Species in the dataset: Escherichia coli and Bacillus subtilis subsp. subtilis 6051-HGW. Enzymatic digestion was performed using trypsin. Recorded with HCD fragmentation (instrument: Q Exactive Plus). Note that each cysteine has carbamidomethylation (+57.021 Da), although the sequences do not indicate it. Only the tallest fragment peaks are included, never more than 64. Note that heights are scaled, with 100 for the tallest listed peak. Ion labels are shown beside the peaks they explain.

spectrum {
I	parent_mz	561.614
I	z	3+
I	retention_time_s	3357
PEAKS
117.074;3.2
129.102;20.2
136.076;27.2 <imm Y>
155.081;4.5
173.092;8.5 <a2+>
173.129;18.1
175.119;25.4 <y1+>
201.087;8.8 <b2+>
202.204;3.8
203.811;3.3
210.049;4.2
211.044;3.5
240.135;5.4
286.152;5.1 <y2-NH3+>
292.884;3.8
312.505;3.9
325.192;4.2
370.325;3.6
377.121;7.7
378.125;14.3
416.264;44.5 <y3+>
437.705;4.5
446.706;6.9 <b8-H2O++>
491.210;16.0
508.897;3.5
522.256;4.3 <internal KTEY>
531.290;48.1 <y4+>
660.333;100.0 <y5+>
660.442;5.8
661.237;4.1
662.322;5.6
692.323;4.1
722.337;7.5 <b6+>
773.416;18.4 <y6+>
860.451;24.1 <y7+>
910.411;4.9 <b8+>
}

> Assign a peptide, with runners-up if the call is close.
#1 AEKTEYTSIEDLQR (confidence 0.99)